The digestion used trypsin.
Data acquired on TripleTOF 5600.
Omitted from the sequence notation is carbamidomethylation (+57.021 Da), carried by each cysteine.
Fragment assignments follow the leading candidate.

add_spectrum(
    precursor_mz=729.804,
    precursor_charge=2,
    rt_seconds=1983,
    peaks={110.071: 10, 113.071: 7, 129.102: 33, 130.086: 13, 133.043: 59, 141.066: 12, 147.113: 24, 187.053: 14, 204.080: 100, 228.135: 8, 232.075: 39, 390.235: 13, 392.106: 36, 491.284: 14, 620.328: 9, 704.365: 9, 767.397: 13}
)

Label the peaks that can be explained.
129.102 y1-H2O
130.086 y1-NH3
133.043 a1
147.113 y1
204.080 a2
232.075 b2
390.235 y4
392.106 b3
491.284 y5
620.328 y6
767.397 y7

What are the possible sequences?
CACGNEFETGSVK
Estimated confidence: 0.99

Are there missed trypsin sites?
No.

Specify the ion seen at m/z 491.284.
m/z 491.284 is identified as y5, representing the last 5 residues (TGSVK), charge 1+.

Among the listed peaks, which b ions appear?
b2 and b3.